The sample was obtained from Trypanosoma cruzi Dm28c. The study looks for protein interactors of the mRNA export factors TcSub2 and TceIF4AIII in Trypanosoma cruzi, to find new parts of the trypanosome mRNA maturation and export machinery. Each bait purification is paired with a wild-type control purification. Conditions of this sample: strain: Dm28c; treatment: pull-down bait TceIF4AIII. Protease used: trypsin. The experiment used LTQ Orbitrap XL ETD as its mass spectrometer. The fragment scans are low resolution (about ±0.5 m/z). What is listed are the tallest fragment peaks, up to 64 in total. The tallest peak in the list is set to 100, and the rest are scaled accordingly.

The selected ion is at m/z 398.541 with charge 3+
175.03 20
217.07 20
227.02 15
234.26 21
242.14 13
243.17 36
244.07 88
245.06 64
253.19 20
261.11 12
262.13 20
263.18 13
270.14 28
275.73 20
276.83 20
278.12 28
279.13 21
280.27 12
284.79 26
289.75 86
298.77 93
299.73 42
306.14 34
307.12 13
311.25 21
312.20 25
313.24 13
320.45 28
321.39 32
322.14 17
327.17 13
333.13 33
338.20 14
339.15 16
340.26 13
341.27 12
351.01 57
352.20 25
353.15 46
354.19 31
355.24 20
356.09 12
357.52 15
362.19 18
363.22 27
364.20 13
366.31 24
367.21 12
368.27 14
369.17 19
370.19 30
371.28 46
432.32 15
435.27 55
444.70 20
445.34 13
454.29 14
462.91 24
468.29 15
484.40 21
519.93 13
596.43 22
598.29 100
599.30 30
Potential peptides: {"LRPTQYEMR": "confident"}
Theoretical neutral mass: 1192.6023 Da
Bond coverage: 6 of 8
From protein: Putative 2-aminoethylphosphonate:pyruvateaminotransferase-likeprotein,putative (TCDM_03985, V5BMH1)
Position in protein: 83-91
Explained peaks: y(4) (598.29), b(5) 2+ (298.77), y(3) (435.27), y(2) (306.14), y(4) iso1 (599.30), b(2) (270.14), y(7) 2+ (462.91), b(5) (596.43), b(7) 2+ (444.70), y(1) (175.03), b(4) (468.29)